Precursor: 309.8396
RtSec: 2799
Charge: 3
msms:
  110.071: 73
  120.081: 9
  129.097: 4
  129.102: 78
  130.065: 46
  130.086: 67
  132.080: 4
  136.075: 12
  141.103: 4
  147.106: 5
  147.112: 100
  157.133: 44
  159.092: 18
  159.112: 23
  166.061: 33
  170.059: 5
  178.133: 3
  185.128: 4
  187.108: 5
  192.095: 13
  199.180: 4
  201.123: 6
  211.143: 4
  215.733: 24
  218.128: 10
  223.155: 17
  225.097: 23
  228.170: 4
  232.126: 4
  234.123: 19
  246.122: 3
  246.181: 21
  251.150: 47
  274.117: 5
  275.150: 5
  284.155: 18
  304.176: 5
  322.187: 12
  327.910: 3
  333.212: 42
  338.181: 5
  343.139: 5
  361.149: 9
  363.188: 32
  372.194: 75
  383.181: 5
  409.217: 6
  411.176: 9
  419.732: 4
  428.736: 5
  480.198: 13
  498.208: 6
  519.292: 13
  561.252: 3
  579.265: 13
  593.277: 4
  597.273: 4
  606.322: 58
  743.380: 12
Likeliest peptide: AIHSWSVK (high)
Modifications: none
Elemental formula: C43H66N12O11
Explained intensity: 75%
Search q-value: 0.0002
Protein: DUF505 domain-containing protein (NAMH_1115, B9LA53)
Residues: 400-407
What each peak is: 110.071 [imm H] | 129.102 [y1-H2O] | 130.086 [y1-NH3] | 147.112 [y1] | 157.133 [a2] | 159.092 [imm W] | 159.112 [int. SV-CO] | 185.128 [b2] | 187.108 [int. SV] | 223.155 [int. IH-CO] | 225.097 [int. HS] | 228.170 [y2-H2O] | 246.122 [int. SW-CO] | 246.181 [y2] | 251.150 [int. IH] | 274.117 [int. SW] | 304.176 [b3-H2O] | 322.187 [b3] | 333.212 [y3] | 338.181 [int. IHS] | 343.139 [int. SWS-H2O] | 361.149 [int. SWS] | 363.188 [y6-H2O(2+)] | 372.194 [y6(2+)] | 409.217 [b4] | 411.176 [int. HSW] | 419.732 [y7-H2O(2+)] | 428.736 [y7(2+)] | 498.208 [int. HSWS] | 519.292 [y4] | 606.322 [y5] | 743.380 [y6]

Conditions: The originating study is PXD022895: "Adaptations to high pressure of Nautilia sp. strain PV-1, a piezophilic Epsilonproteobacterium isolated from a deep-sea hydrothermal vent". The analysed material came from Nautilia sp. PV-1. The protease here was trypsin. Mass spectrometer: Q Exactive HF.